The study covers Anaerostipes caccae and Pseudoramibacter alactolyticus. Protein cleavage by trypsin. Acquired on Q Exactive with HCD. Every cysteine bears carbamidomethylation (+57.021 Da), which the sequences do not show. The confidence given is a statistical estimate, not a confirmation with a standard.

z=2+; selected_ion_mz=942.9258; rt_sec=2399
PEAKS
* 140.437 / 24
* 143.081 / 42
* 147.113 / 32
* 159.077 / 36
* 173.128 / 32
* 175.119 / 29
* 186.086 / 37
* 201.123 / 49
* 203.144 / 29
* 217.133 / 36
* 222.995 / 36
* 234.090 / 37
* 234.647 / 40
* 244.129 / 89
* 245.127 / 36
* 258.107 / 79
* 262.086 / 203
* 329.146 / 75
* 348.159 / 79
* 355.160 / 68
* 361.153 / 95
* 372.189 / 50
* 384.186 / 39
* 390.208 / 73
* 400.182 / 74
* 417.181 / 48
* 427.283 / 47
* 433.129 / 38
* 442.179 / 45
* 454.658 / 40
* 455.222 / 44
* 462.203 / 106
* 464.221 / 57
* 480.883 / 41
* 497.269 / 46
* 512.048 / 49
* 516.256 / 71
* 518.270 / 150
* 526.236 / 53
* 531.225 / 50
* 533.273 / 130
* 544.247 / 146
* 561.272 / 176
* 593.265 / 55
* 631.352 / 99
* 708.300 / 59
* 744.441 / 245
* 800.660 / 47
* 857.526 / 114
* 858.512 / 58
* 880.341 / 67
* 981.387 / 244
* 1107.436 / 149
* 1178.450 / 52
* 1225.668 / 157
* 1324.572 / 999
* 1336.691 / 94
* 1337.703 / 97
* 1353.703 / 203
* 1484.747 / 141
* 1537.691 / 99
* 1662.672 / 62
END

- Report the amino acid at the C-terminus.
  K, lysine.

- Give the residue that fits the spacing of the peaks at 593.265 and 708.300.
  Observed 115.035, residue mass 115.027, matched to aspartate (D).

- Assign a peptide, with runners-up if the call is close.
  SLM(+15.99)NVPFVTGDDEMDAK (99%)

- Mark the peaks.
  m/z 1324.572: y12
m/z 981.387: y9
m/z 561.272: b5
m/z 544.247: b5-NH3
m/z 533.273: a5
m/z 462.203: b4
m/z 1537.691: y14
m/z 361.153: int. M(+15.99)NV
m/z 348.159: b3
m/z 880.341: y8
m/z 708.300: y6
m/z 464.221: y4
m/z 593.265: y5
m/z 201.123: b2
m/z 147.113: y1
m/z 173.128: a2